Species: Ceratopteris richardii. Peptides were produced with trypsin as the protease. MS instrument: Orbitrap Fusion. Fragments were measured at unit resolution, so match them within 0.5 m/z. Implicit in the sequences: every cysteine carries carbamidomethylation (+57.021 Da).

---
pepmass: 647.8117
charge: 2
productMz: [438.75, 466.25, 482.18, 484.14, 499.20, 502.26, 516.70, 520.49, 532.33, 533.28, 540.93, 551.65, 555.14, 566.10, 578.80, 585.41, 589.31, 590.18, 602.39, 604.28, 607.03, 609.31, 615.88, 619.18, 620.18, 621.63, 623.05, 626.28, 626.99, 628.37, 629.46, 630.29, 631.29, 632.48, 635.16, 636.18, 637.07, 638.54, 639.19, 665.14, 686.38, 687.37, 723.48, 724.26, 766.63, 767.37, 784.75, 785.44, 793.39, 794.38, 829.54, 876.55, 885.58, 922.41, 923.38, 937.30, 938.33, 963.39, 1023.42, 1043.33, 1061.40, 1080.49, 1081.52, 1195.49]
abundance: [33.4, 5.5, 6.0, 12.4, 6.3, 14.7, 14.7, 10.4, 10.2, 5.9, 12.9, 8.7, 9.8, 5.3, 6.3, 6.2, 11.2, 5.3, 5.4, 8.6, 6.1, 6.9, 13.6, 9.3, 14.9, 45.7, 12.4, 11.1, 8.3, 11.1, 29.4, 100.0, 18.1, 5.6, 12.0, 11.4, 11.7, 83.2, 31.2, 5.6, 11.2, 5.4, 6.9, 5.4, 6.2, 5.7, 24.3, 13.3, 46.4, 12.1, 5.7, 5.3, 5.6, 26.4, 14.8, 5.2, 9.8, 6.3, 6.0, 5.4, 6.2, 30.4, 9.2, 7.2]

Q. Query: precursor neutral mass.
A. The expression (m/z − 1.00728) × 2 evaluates to 1293.609 Da.

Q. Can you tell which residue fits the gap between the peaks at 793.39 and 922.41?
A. The spacing comes out at 129.02. That corresponds to glutamate (E), residue mass 129.04.

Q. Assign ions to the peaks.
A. 533.28 is y5; 630.29 is y6 +P; 793.39 is y7 +Y; 922.41 is y8 +E; 1023.42 is y9 +T; 1080.49 is y10 +G; 540.93 is y10^2; 1195.49 is y11 +D; 502.26 is b5; 665.14 is b6 +Y; 1061.40 is b10; 484.14 is b5-H2O; 638.54 is precursor-H2O^2; 631.29 is y6 isotope; 794.38 is y7 isotope; 923.38 is y8 isotope; 1081.52 is y10 isotope

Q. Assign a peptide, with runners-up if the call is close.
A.
1. VDGTEYPDLASK: 99%

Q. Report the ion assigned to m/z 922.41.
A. It is y8 at m/z 922.41: the last 8 residues (EYPDLASK), charge 1+.

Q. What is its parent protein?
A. protein disulfide-isomerase (KP509_28G042400, A0A8T2RDR5), residues 159 to 170.

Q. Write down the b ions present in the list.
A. b5, b6 and b10.

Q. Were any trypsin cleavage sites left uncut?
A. No site was missed.